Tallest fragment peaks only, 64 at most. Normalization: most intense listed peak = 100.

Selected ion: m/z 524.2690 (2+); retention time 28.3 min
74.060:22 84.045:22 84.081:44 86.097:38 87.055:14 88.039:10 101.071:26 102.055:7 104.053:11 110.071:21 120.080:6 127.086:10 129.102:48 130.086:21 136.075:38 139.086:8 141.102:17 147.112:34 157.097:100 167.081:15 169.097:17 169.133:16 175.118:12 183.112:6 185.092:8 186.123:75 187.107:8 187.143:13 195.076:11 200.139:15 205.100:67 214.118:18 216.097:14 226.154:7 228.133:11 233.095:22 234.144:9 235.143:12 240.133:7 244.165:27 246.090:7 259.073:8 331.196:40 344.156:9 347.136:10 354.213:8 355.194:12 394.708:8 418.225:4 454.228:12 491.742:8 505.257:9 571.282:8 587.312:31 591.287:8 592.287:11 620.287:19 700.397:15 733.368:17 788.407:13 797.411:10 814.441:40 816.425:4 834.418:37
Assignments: 147.11 [y1], 234.14 [y2], 331.20 [y3], 418.23 [y4], 505.26 [y5], 620.29 [y6], 733.37 [y7], 834.42 [y8], 214.12 [b2], 129.10 [y1-H2O], 130.09 [y1-NH3], 87.06 [a1], 186.12 [a2], 74.06 [Imm-T], 84.08 [Imm-K-NH3], 86.10 [Imm-L/I], 88.04 [Imm-D]
Rank 1: NVTIDSSPSK
P(correct): 99%
Other contenders: -
PTMs: none | Chemical formula: C43H74N12O18 | Mass error: -0.9 ppm | Precursor neutral mass: 1046.523 Da
Probable co-eluting peptide: TMNLSQQPK/2 at m/z 523.77, with 233.10 [b2], 244.17 [y2], 347.14 [b3], 587.31 [y5], 700.40 [y6], 814.44 [y7]

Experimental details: The sample comes from Mytilus edulis. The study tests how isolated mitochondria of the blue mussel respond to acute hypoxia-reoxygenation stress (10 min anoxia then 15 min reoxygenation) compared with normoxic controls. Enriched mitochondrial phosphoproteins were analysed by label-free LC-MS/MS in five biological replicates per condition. The sample: material: digestive gland mitochondria; extract: phosphoprotein enrichment; treatment: hypoxia-reoxygenation (10 min anoxia, 15 min reoxygenation). Enzyme used for proteolysis: trypsin. The measurements were made on Q Exactive.